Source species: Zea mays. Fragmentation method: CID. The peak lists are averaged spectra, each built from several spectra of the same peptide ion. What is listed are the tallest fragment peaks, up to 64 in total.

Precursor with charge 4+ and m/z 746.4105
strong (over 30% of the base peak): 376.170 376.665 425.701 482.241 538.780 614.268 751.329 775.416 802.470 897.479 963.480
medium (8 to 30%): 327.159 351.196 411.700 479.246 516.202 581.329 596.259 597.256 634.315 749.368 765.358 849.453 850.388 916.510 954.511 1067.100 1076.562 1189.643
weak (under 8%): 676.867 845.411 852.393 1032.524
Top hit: PSDQSVHVLLLPFPTQGHINPLLQFGK (confidence 0.90)
Molecular formula: C139H216N36O37 | Calculated mass: 2981.6127 Da | Bond coverage: 11 of 26 | Order not fixed by the main ion series: P1-V6, P12-F13, P14-I19, P21-L23, F25-K27
Marked peaks: y3 +FGK at 351.196, y4 +Q at 479.246, y7 +PLL at 802.470, y8 +N at 916.510, y14 2+ at 775.416, y16 2+ +PF at 897.479, y19 2+ +LLL at 1067.100, b6 at 614.268, b7 +H at 751.329, b7 2+ at 376.170, b8 +V at 850.388, b8 2+ at 425.701, b9 +L at 963.480, b9 2+ at 482.241, b10 +L at 1076.562, b10 2+ at 538.780, b11 +L at 1189.643, b6-H2O at 596.259, b6-NH3 at 597.256, internal PTQ at 327.159, internal PTQGHI at 634.315, b7 2+ isotope at 376.665